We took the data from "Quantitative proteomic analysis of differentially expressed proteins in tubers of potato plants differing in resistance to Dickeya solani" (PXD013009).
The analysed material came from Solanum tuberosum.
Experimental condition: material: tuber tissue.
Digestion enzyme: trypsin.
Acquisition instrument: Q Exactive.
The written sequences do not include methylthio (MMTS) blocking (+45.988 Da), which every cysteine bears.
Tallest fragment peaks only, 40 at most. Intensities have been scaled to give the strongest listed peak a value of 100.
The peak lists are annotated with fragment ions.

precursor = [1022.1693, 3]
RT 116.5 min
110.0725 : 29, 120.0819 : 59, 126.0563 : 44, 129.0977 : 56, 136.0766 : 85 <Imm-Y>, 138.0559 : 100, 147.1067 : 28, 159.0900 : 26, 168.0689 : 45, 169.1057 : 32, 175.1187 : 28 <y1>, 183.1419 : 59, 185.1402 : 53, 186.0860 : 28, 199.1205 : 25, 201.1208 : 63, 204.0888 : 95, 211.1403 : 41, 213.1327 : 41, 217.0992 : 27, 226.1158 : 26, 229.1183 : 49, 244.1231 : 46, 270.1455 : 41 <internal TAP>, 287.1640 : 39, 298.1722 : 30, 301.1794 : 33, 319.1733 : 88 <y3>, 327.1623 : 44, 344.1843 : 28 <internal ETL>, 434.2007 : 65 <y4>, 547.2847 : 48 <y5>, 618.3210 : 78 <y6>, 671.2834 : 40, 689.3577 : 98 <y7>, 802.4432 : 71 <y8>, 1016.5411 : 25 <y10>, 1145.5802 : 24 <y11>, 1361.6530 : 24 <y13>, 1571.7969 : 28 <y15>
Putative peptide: LVNETLASDGTYGTAPLSEEDVLAAIDSGR
ID confidence: 0.90
Next best: none in contention
Formula: C130H210N34O51 | Error: -0.8 ppm | Share of listed intensity explained: 39% | Cleavages seen: 11 of 29 | Precursor neutral mass: 3063.486 Da | Stretches of unproven order: L1-A15, P16-L17, S18-E19, D21-V22, S28-G29